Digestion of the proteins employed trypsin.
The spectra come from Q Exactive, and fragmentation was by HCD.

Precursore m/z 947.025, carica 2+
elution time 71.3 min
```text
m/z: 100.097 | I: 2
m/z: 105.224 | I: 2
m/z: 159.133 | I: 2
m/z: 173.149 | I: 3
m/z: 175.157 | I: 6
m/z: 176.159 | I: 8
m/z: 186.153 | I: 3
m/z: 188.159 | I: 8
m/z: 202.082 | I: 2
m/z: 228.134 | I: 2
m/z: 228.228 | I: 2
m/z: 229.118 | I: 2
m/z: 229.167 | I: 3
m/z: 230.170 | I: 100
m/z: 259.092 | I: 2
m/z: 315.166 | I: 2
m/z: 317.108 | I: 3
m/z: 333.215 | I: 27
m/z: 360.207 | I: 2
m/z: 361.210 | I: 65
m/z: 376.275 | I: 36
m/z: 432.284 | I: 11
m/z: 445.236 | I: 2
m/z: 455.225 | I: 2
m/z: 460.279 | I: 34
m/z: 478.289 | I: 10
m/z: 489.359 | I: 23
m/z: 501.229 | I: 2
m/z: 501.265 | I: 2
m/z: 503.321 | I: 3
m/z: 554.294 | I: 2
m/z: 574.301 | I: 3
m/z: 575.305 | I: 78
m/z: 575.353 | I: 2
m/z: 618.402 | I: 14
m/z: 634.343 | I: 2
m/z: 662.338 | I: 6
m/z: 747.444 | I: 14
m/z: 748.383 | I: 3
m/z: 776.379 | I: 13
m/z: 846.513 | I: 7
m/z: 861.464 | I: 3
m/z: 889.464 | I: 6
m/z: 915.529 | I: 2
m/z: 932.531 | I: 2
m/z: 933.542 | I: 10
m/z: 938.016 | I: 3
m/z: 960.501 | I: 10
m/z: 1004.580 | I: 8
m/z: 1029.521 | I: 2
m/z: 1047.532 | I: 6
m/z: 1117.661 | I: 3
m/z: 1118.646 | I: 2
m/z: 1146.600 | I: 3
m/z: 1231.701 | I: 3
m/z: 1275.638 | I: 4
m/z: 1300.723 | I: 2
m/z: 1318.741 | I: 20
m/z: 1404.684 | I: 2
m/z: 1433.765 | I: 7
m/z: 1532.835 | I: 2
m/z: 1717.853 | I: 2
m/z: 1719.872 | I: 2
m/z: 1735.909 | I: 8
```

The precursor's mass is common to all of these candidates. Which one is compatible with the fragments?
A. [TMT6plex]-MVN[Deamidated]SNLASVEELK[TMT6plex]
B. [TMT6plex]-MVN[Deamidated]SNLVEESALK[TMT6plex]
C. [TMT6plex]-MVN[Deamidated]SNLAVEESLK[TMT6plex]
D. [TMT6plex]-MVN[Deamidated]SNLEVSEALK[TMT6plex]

The answer is A. A count of matched b and y ions gives 23 for A, 15 for B, 17 for C and 15 for D.

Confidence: confident
Ions assigned: 230.17: cleaved tag | 575.31: b3 | 361.21: b1 | 376.28: y1 | 460.28: b2 | 333.22: a1 | 489.36: y2 | 1318.74: y10 | 747.44: y4 | 618.40: y3 | 776.38: b5 | 432.28: a2 | 960.50: b7 | 933.54: y6 | 1004.58: y7 | 1433.77: y11 | 846.51: y5 | 889.46: b6 | 1047.53: b8 | 662.34: b4 | 1275.64: b10 | 861.46: a6 | 1117.66: y8 | 938.02: precursor-H2O^2+ | 1146.60: b9 | 1231.70: y9 | 317.11: int(N[Deamidated]SN) | 748.38: a5 | 1029.52: b8-H2O | 1404.68: b11 | 202.08: int(SN) | 1532.84: y12 | 315.17: int(SNL) | 259.09: int(EE) | 634.34: a4 | 1300.72: y10-H2O | 229.12: int(VE) | 228.13: int(NL) | 915.53: y6-H2O